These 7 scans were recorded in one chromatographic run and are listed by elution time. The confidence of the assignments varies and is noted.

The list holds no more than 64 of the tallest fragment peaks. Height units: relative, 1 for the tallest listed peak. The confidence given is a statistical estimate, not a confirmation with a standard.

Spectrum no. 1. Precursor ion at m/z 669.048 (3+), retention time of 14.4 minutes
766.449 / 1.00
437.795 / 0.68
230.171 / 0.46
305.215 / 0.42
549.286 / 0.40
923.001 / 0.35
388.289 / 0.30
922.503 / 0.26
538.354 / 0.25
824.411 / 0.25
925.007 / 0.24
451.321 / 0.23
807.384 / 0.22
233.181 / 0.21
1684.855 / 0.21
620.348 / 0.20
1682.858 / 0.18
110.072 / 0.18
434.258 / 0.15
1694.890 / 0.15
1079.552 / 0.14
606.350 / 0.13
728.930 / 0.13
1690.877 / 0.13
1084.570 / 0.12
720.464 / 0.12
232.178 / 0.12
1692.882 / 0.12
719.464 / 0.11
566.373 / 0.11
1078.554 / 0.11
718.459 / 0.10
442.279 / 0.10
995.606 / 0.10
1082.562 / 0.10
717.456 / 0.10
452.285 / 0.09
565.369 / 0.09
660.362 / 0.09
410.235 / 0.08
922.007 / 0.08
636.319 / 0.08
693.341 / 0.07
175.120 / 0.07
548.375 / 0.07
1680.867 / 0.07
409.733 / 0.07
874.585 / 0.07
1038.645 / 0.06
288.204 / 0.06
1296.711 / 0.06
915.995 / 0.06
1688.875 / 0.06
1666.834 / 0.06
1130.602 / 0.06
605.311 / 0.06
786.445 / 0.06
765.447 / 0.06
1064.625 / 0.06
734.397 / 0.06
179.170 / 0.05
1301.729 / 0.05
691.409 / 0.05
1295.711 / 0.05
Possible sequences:
#1 (+304.21)-EDSGNK(+304.21)PMSK(+304.21) | 99%
Formula: C67[13C]21H148N16[15N]6O27S
Theoretical neutral mass: 2004.1132 Da
Residues the ladder does not order: P7-M8
Fragment annotation:
766.449 / 1.00 <y4>
437.795 / 0.68 <?>
230.171 / 0.46 <?>
305.215 / 0.42 <cleaved tag>
549.286 / 0.40 <b2>
923.001 / 0.35 <?>
388.289 / 0.30 <?>
922.503 / 0.26 <?>
538.354 / 0.25 <y2>
824.411 / 0.25 <?>
925.007 / 0.24 <?>
451.321 / 0.23 <y1>
807.384 / 0.22 <b5>
233.181 / 0.21 <?>
1684.855 / 0.21 <?>
620.348 / 0.20 <b6++>
1682.858 / 0.18 <?>
110.072 / 0.18 <?>
434.258 / 0.15 <b1>
1694.890 / 0.15 <?>
1079.552 / 0.14 <?>
606.350 / 0.13 <?>
728.930 / 0.13 <y8++>
1690.877 / 0.13 <?>
1084.570 / 0.12 <?>
720.464 / 0.12 <?>
232.178 / 0.12 <?>
1692.882 / 0.12 <?>
719.464 / 0.11 <?>
566.373 / 0.11 <?>
1078.554 / 0.11 <?>
718.459 / 0.10 <?>
442.279 / 0.10 <?>
995.606 / 0.10 <?>
1082.562 / 0.10 <?>
717.456 / 0.10 <?>
452.285 / 0.09 <?>
565.369 / 0.09 <?>
660.362 / 0.09 <b7-NH3++>
410.235 / 0.08 <?>
922.007 / 0.08 <?>
636.319 / 0.08 <b3>
693.341 / 0.07 <b4>
175.120 / 0.07 <?>
548.375 / 0.07 <?>
1680.867 / 0.07 <?>
409.733 / 0.07 <?>
874.585 / 0.07 <?>
1038.645 / 0.06 <?>
288.204 / 0.06 <?>
1296.711 / 0.06 <?>
915.995 / 0.06 <?>
1688.875 / 0.06 <?>
1666.834 / 0.06 <?>
1130.602 / 0.06 <?>
605.311 / 0.06 <?>
786.445 / 0.06 <y9++>
765.447 / 0.06 <?>
1064.625 / 0.06 <?>
734.397 / 0.06 <b8++>
179.170 / 0.05 <?>
1301.729 / 0.05 <?>
691.409 / 0.05 <internal-SGNK(+304.21)>
1295.711 / 0.05 <?>

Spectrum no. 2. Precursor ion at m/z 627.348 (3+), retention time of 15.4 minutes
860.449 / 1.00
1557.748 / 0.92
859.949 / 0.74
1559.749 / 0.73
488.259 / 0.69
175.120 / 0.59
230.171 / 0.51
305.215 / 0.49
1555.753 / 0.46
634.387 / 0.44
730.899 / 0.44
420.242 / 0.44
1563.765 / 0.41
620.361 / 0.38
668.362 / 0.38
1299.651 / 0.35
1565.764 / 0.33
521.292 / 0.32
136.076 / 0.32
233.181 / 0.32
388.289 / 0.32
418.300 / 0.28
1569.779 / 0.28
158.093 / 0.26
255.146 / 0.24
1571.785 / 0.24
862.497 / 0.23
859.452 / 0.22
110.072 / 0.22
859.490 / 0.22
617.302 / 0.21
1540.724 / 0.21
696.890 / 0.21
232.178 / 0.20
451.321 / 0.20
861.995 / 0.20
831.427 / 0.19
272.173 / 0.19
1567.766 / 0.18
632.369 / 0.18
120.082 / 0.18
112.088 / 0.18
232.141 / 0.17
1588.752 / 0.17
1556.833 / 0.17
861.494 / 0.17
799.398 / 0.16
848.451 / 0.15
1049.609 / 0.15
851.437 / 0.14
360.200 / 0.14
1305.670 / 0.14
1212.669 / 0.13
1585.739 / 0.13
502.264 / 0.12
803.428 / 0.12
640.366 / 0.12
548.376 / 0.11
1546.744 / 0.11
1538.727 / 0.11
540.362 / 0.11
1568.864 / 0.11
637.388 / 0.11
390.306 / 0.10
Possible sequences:
#1 (+304.21)-DTFYK(+304.21)EQQGR | 99%
Formula: C71[13C]14H132N18[15N]4O25
Theoretical neutral mass: 1879.0085 Da
Residues the ladder does not order: none
Fragment annotation:
860.449 / 1.00 <?>
1557.748 / 0.92 <?>
859.949 / 0.74 <?>
1559.749 / 0.73 <?>
488.259 / 0.69 <y4>
175.120 / 0.59 <y1>
230.171 / 0.51 <?>
305.215 / 0.49 <cleaved tag>
1555.753 / 0.46 <?>
634.387 / 0.44 <?>
730.899 / 0.44 <y9++>
420.242 / 0.44 <b1>
1563.765 / 0.41 <?>
620.361 / 0.38 <?>
668.362 / 0.38 <b3>
1299.651 / 0.35 <?>
1565.764 / 0.33 <?>
521.292 / 0.32 <b2>
136.076 / 0.32 <imm Y>
233.181 / 0.32 <?>
388.289 / 0.32 <?>
418.300 / 0.28 <?>
1569.779 / 0.28 <?>
158.093 / 0.26 <y1-NH3>
255.146 / 0.24 <?>
1571.785 / 0.24 <?>
862.497 / 0.23 <?>
859.452 / 0.22 <?>
110.072 / 0.22 <?>
859.490 / 0.22 <?>
617.302 / 0.21 <y5>
1540.724 / 0.21 <?>
696.890 / 0.21 <b6++>
232.178 / 0.20 <?>
451.321 / 0.20 <?>
861.995 / 0.20 <?>
831.427 / 0.19 <b4>
272.173 / 0.19 <?>
1567.766 / 0.18 <?>
632.369 / 0.18 <b5++>
120.082 / 0.18 <imm F>
112.088 / 0.18 <imm R-NH3>
232.141 / 0.17 <y2>
1588.752 / 0.17 <?>
1556.833 / 0.17 <?>
861.494 / 0.17 <?>
799.398 / 0.16 <?>
848.451 / 0.15 <?>
1049.609 / 0.15 <y6>
851.437 / 0.14 <?>
360.200 / 0.14 <y3>
1305.670 / 0.14 <?>
1212.669 / 0.13 <y7>
1585.739 / 0.13 <?>
502.264 / 0.12 <?>
803.428 / 0.12 <a4>
640.366 / 0.12 <a3>
548.376 / 0.11 <?>
1546.744 / 0.11 <?>
1538.727 / 0.11 <?>
540.362 / 0.11 <?>
1568.864 / 0.11 <?>
637.388 / 0.11 <?>
390.306 / 0.10 <?>

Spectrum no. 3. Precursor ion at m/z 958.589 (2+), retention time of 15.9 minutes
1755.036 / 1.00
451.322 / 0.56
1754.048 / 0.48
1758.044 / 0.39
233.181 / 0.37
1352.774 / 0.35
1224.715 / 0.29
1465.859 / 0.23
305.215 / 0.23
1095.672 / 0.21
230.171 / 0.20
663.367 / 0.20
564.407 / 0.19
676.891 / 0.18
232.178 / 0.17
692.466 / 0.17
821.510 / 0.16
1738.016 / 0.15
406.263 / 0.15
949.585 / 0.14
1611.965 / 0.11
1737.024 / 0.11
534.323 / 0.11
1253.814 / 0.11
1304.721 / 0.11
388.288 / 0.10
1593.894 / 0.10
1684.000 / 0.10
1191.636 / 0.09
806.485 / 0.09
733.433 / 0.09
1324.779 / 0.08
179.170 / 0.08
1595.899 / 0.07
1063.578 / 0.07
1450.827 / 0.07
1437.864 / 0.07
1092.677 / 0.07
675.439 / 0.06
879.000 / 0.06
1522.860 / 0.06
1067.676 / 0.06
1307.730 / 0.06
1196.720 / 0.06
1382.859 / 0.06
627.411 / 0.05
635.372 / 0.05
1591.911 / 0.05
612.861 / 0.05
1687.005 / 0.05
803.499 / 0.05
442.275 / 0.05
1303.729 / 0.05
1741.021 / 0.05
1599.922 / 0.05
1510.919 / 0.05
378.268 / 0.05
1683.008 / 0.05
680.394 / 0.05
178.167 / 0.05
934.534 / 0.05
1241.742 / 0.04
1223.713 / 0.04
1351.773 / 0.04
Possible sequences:
#1 (+304.21)-TQEK(+304.21)EQIK(+304.21) | 99%
Formula: C66[13C]21H149N15[15N]6O25
Theoretical neutral mass: 1915.1560 Da
Residues the ladder does not order: none
Fragment annotation:
1755.036 / 1.00 <?>
451.322 / 0.56 <y1>
1754.048 / 0.48 <?>
1758.044 / 0.39 <?>
233.181 / 0.37 <?>
1352.774 / 0.35 <b6>
1224.715 / 0.29 <b5>
1465.859 / 0.23 <b7>
305.215 / 0.23 <cleaved tag>
1095.672 / 0.21 <b4>
230.171 / 0.20 <?>
663.367 / 0.20 <b3>
564.407 / 0.19 <y2>
676.891 / 0.18 <b6++>
232.178 / 0.17 <?>
692.466 / 0.17 <y3>
821.510 / 0.16 <y4>
1738.016 / 0.15 <?>
406.263 / 0.15 <b1>
949.585 / 0.14 <precursor-H2O++>
1611.965 / 0.11 <?>
1737.024 / 0.11 <?>
534.323 / 0.11 <b2>
1253.814 / 0.11 <y5>
1304.721 / 0.11 <?>
388.288 / 0.10 <?>
1593.894 / 0.10 <?>
1684.000 / 0.10 <?>
1191.636 / 0.09 <?>
806.485 / 0.09 <?>
733.433 / 0.09 <b7++>
1324.779 / 0.08 <a6>
179.170 / 0.08 <?>
1595.899 / 0.07 <?>
1063.578 / 0.07 <?>
1450.827 / 0.07 <?>
1437.864 / 0.07 <a7>
1092.677 / 0.07 <?>
675.439 / 0.06 <y3-NH3>
879.000 / 0.06 <?>
1522.860 / 0.06 <?>
1067.676 / 0.06 <a4>
1307.730 / 0.06 <?>
1196.720 / 0.06 <a5>
1382.859 / 0.06 <y6>
627.411 / 0.05 <y5++>
635.372 / 0.05 <a3>
1591.911 / 0.05 <?>
612.861 / 0.05 <b5++>
1687.005 / 0.05 <?>
803.499 / 0.05 <y4-H2O>
442.275 / 0.05 <?>
1303.729 / 0.05 <?>
1741.021 / 0.05 <?>
1599.922 / 0.05 <?>
1510.919 / 0.05 <y7>
378.268 / 0.05 <a1>
1683.008 / 0.05 <?>
680.394 / 0.05 <?>
178.167 / 0.05 <?>
934.534 / 0.05 <?>
1241.742 / 0.04 <?>
1223.713 / 0.04 <?>
1351.773 / 0.04 <?>

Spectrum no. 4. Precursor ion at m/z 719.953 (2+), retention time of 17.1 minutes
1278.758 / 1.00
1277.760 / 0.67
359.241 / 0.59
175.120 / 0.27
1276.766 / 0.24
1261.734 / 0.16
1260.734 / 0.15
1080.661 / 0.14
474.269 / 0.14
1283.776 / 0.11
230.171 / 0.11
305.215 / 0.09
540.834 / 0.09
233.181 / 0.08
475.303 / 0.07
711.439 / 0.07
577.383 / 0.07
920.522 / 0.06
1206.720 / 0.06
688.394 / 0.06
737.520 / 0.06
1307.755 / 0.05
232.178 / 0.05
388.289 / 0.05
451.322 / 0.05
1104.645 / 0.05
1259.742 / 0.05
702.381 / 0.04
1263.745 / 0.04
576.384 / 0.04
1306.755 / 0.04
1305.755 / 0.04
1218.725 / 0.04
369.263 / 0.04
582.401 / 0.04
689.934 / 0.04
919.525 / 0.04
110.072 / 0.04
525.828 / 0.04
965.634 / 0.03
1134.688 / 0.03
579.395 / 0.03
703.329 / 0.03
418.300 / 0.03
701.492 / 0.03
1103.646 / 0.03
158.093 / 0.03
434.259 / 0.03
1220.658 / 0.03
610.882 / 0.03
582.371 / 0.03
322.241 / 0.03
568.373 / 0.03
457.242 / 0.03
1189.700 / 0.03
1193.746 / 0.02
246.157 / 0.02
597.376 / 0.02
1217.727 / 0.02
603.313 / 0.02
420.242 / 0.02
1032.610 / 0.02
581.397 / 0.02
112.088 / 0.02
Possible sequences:
#1 (+304.21)-K(+304.21)VEDLAR | 99%
Formula: C51[13C]14H113N13[15N]4O18
Theoretical neutral mass: 1437.8801 Da
Residues the ladder does not order: none
Fragment annotation:
1278.758 / 1.00 <?>
1277.760 / 0.67 <?>
359.241 / 0.59 <y3>
175.120 / 0.27 <y1>
1276.766 / 0.24 <?>
1261.734 / 0.16 <?>
1260.734 / 0.15 <?>
1080.661 / 0.14 <b4>
474.269 / 0.14 <y4>
1283.776 / 0.11 <?>
230.171 / 0.11 <?>
305.215 / 0.09 <cleaved tag>
540.834 / 0.09 <b4++>
233.181 / 0.08 <?>
475.303 / 0.07 <?>
711.439 / 0.07 <precursor-NH3++>
577.383 / 0.07 <?>
920.522 / 0.06 <?>
1206.720 / 0.06 <?>
688.394 / 0.06 <?>
737.520 / 0.06 <b1>
1307.755 / 0.05 <?>
232.178 / 0.05 <?>
388.289 / 0.05 <?>
451.322 / 0.05 <?>
1104.645 / 0.05 <?>
1259.742 / 0.05 <?>
702.381 / 0.04 <y6>
1263.745 / 0.04 <?>
576.384 / 0.04 <?>
1306.755 / 0.04 <?>
1305.755 / 0.04 <?>
1218.725 / 0.04 <?>
369.263 / 0.04 <?>
582.401 / 0.04 <?>
689.934 / 0.04 <?>
919.525 / 0.04 <?>
110.072 / 0.04 <?>
525.828 / 0.04 <?>
965.634 / 0.03 <b3>
1134.688 / 0.03 <?>
579.395 / 0.03 <?>
703.329 / 0.03 <?>
418.300 / 0.03 <?>
701.492 / 0.03 <?>
1103.646 / 0.03 <?>
158.093 / 0.03 <y1-NH3>
434.259 / 0.03 <?>
1220.658 / 0.03 <?>
610.882 / 0.03 <?>
582.371 / 0.03 <?>
322.241 / 0.03 <?>
568.373 / 0.03 <?>
457.242 / 0.03 <y4-NH3>
1189.700 / 0.03 <?>
1193.746 / 0.02 <b5>
246.157 / 0.02 <y2>
597.376 / 0.02 <b5++>
1217.727 / 0.02 <?>
603.313 / 0.02 <y5>
420.242 / 0.02 <?>
1032.610 / 0.02 <?>
581.397 / 0.02 <?>
112.088 / 0.02 <imm R-NH3>

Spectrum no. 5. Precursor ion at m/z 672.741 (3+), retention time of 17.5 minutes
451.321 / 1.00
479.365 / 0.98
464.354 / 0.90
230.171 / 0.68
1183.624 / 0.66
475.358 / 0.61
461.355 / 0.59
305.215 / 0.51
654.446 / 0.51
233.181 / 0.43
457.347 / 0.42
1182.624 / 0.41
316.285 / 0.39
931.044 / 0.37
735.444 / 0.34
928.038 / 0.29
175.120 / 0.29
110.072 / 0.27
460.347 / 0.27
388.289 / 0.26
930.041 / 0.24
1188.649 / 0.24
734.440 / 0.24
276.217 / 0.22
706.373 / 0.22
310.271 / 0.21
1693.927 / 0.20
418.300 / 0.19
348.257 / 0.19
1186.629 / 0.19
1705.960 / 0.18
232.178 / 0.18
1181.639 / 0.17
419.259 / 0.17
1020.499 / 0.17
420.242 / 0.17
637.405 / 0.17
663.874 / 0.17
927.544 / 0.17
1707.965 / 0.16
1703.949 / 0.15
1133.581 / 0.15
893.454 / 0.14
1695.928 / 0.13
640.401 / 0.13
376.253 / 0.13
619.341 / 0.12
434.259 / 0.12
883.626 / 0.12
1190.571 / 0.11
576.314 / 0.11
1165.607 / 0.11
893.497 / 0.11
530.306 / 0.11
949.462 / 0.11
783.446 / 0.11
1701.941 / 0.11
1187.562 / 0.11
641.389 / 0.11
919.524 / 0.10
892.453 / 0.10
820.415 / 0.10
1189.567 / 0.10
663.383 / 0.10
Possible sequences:
#1 (+304.21)-DSQEANLAK(+304.21)K(+304.21) | 65%
Fragment annotation:
451.321 / 1.00 <y1>
479.365 / 0.98 <?>
464.354 / 0.90 <?>
230.171 / 0.68 <?>
1183.624 / 0.66 <?>
475.358 / 0.61 <?>
461.355 / 0.59 <?>
305.215 / 0.51 <cleaved tag>
654.446 / 0.51 <?>
233.181 / 0.43 <?>
457.347 / 0.42 <?>
1182.624 / 0.41 <?>
316.285 / 0.39 <?>
931.044 / 0.37 <?>
735.444 / 0.34 <?>
928.038 / 0.29 <?>
175.120 / 0.29 <?>
110.072 / 0.27 <?>
460.347 / 0.27 <?>
388.289 / 0.26 <?>
930.041 / 0.24 <?>
1188.649 / 0.24 <?>
734.440 / 0.24 <?>
276.217 / 0.22 <?>
706.373 / 0.22 <?>
310.271 / 0.21 <?>
1693.927 / 0.20 <?>
418.300 / 0.19 <?>
348.257 / 0.19 <?>
1186.629 / 0.19 <?>
1705.960 / 0.18 <?>
232.178 / 0.18 <?>
1181.639 / 0.17 <?>
419.259 / 0.17 <?>
1020.499 / 0.17 <?>
420.242 / 0.17 <b1>
637.405 / 0.17 <?>
663.874 / 0.17 <?>
927.544 / 0.17 <?>
1707.965 / 0.16 <?>
1703.949 / 0.15 <?>
1133.581 / 0.15 <b8>
893.454 / 0.14 <?>
1695.928 / 0.13 <?>
640.401 / 0.13 <?>
376.253 / 0.13 <?>
619.341 / 0.12 <?>
434.259 / 0.12 <?>
883.626 / 0.12 <y2>
1190.571 / 0.11 <?>
576.314 / 0.11 <?>
1165.607 / 0.11 <?>
893.497 / 0.11 <?>
530.306 / 0.11 <?>
949.462 / 0.11 <b6>
783.446 / 0.11 <b9++>
1701.941 / 0.11 <?>
1187.562 / 0.11 <?>
641.389 / 0.11 <?>
919.524 / 0.10 <?>
892.453 / 0.10 <?>
820.415 / 0.10 <?>
1189.567 / 0.10 <?>
663.383 / 0.10 <?>

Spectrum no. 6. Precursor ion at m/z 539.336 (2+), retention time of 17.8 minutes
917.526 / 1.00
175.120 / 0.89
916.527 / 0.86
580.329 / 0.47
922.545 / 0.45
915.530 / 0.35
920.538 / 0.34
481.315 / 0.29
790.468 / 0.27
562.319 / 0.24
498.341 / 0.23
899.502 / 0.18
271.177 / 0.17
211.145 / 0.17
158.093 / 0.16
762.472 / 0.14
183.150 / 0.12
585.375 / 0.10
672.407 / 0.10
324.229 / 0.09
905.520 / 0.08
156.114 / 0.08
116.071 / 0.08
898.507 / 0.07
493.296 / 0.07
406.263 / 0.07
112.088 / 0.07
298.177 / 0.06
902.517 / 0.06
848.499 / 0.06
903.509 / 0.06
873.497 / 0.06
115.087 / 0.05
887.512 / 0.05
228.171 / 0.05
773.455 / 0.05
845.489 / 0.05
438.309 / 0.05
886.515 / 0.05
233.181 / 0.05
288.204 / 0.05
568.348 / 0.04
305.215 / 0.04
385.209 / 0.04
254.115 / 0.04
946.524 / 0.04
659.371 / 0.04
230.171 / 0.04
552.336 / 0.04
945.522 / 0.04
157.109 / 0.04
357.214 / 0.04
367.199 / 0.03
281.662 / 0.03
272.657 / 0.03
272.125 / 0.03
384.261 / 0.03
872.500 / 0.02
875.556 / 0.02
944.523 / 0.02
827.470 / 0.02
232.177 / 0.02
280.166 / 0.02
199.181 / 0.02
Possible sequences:
#1 (+304.21)-TSSPLLR | 99%
Formula: C41[13C]7H85N11[15N]2O14
Theoretical neutral mass: 1076.6514 Da
Residues the ladder does not order: P4-L5
Fragment annotation:
917.526 / 1.00 <?>
175.120 / 0.89 <y1>
916.527 / 0.86 <?>
580.329 / 0.47 <b3>
922.545 / 0.45 <?>
915.530 / 0.35 <?>
920.538 / 0.34 <?>
481.315 / 0.29 <y4-NH3>
790.468 / 0.27 <b5>
562.319 / 0.24 <b3-H2O>
498.341 / 0.23 <y4>
899.502 / 0.18 <?>
271.177 / 0.17 <y2-NH3>
211.145 / 0.17 <?>
158.093 / 0.16 <y1-NH3>
762.472 / 0.14 <a5>
183.150 / 0.12 <?>
585.375 / 0.10 <y5>
672.407 / 0.10 <y6>
324.229 / 0.09 <internal-PLL>
905.520 / 0.08 <?>
156.114 / 0.08 <?>
116.071 / 0.08 <?>
898.507 / 0.07 <?>
493.296 / 0.07 <b2>
406.263 / 0.07 <b1>
112.088 / 0.07 <imm R-NH3>
298.177 / 0.06 <internal-SPL>
902.517 / 0.06 <?>
848.499 / 0.06 <?>
903.509 / 0.06 <?>
873.497 / 0.06 <?>
115.087 / 0.05 <?>
887.512 / 0.05 <?>
228.171 / 0.05 <?>
773.455 / 0.05 <?>
845.489 / 0.05 <?>
438.309 / 0.05 <?>
886.515 / 0.05 <?>
233.181 / 0.05 <?>
288.204 / 0.05 <y2>
568.348 / 0.04 <y5-NH3>
305.215 / 0.04 <cleaved tag>
385.209 / 0.04 <internal-SSPL>
254.115 / 0.04 <internal-SSP-H2O>
946.524 / 0.04 <?>
659.371 / 0.04 <b4-H2O>
230.171 / 0.04 <?>
552.336 / 0.04 <a3>
945.522 / 0.04 <?>
157.109 / 0.04 <y1-H2O>
357.214 / 0.04 <?>
367.199 / 0.03 <?>
281.662 / 0.03 <?>
272.657 / 0.03 <?>
272.125 / 0.03 <internal-SSP>
384.261 / 0.03 <y3-NH3>
872.500 / 0.02 <?>
875.556 / 0.02 <?>
944.523 / 0.02 <?>
827.470 / 0.02 <?>
232.177 / 0.02 <?>
280.166 / 0.02 <internal-SPL-H2O>
199.181 / 0.02 <?>

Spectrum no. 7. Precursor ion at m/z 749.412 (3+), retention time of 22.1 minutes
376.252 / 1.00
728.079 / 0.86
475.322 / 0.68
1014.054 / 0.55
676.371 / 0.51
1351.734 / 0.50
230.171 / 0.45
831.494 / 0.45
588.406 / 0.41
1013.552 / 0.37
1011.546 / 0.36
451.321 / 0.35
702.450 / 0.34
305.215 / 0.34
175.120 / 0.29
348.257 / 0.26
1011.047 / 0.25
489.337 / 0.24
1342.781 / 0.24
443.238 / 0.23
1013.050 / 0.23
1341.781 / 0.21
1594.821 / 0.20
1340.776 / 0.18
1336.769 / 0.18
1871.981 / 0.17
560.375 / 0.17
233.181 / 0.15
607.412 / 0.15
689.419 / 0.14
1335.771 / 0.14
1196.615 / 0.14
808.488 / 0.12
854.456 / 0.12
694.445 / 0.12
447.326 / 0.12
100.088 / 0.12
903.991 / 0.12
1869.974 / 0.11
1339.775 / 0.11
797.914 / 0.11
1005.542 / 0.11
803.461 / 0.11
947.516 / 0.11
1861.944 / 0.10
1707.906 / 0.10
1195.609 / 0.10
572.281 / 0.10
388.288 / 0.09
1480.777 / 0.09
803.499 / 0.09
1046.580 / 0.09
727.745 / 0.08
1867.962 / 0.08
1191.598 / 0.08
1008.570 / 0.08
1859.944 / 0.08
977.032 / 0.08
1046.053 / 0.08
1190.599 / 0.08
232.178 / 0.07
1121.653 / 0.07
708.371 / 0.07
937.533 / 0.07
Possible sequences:
#1 (+304.21)-AVINEPSYK(+304.21)ENAM(+15.99)R | 90%
Formula: C85[13C]14H162N22[15N]4O30S
Theoretical neutral mass: 2245.2022 Da
Residues the ladder does not order: P6-M13
Fragment annotation:
376.252 / 1.00 <b1>
728.079 / 0.86 <precursor-CH4SO+++>
475.322 / 0.68 <b2>
1014.054 / 0.55 <?>
676.371 / 0.51 <y9-CH4SO++>
1351.734 / 0.50 <y9-CH4SO>
230.171 / 0.45 <?>
831.494 / 0.45 <b5>
588.406 / 0.41 <b3>
1013.552 / 0.37 <?>
1011.546 / 0.36 <?>
451.321 / 0.35 <?>
702.450 / 0.34 <b4>
305.215 / 0.34 <cleaved tag>
175.120 / 0.29 <y1>
348.257 / 0.26 <a1>
1011.047 / 0.25 <?>
489.337 / 0.24 <?>
1342.781 / 0.24 <?>
443.238 / 0.23 <y4-CH4SO>
1013.050 / 0.23 <?>
1341.781 / 0.21 <?>
1594.821 / 0.20 <y11-CH4SO>
1340.776 / 0.18 <?>
1336.769 / 0.18 <?>
1871.981 / 0.17 <?>
560.375 / 0.17 <?>
233.181 / 0.15 <?>
607.412 / 0.15 <?>
689.419 / 0.14 <?>
1335.771 / 0.14 <?>
1196.615 / 0.14 <?>
808.488 / 0.12 <?>
854.456 / 0.12 <?>
694.445 / 0.12 <?>
447.326 / 0.12 <a2>
100.088 / 0.12 <?>
903.991 / 0.12 <?>
1869.974 / 0.11 <?>
1339.775 / 0.11 <?>
797.914 / 0.11 <?>
1005.542 / 0.11 <?>
803.461 / 0.11 <?>
947.516 / 0.11 <?>
1861.944 / 0.10 <?>
1707.906 / 0.10 <y12-CH4SO>
1195.609 / 0.10 <?>
572.281 / 0.10 <y5-CH4SO>
388.288 / 0.09 <?>
1480.777 / 0.09 <y10-CH4SO>
803.499 / 0.09 <a5>
1046.580 / 0.09 <?>
727.745 / 0.08 <?>
1867.962 / 0.08 <?>
1191.598 / 0.08 <?>
1008.570 / 0.08 <?>
1859.944 / 0.08 <?>
977.032 / 0.08 <?>
1046.053 / 0.08 <?>
1190.599 / 0.08 <?>
232.178 / 0.07 <?>
1121.653 / 0.07 <?>
708.371 / 0.07 <y9++>
937.533 / 0.07 <?>
Probably co-isolated: (+304.21)-ALAENSGVK(+304.21)/2 at m/z 748.95, with y1 451.32, b2 489.34, b3 560.38, y3 607.41, b4 689.42, y4 694.45, b5 803.46, y5 808.49, y6 937.53, b7 947.52, y7 1008.57, b8 1046.58, y8 1121.65

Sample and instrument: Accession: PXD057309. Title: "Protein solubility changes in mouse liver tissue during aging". Species sampled: Mus musculus. The sample was digested using trypsin. The peptide ions were fragmented by HCD; the mass spectrometer was Orbitrap Exploris 480.